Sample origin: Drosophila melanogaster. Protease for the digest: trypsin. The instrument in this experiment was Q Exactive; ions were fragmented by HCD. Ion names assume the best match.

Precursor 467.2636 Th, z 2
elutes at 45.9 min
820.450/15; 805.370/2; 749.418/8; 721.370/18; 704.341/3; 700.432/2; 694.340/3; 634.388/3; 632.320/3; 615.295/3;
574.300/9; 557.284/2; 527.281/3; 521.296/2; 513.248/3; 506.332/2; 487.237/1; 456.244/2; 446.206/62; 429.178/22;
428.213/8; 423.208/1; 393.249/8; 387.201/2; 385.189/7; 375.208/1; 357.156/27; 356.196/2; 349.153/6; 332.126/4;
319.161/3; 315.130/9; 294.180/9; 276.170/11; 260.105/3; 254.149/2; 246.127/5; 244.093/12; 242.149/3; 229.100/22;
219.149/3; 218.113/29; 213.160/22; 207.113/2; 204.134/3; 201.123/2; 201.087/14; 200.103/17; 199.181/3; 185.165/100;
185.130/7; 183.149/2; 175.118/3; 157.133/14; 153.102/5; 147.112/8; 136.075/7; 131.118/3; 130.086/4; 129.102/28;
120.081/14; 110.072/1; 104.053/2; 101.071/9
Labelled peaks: 101.071 (immonium Q), 104.053 (immonium M), 120.081 (immonium F), 185.165 (a2), 200.103 (y2-H2O), 201.087 (y2-NH3), 213.160 (b2), 218.113 (y2), 229.100 (internal PM), 260.105 (internal MQ), 276.170 (internal FK), 332.126 (y3-NH3), 349.153 (y3), 357.156 (internal PMQ), 429.178 (y4-NH3), 446.206 (y4), 574.300 (y5), 704.341 (y6-NH3), 721.370 (y6)
Possible peptides:
1. IVFKPMQA (99%)
Chemical formula: C44H72N10O10S | Precursor error: -2.9 ppm | Share of listed intensity explained: 64% | Neutral mass: 932.513 Da | Termini: one end was not made by the enzyme | Residues whose order the peaks leave open: I1-V2, Q7-A8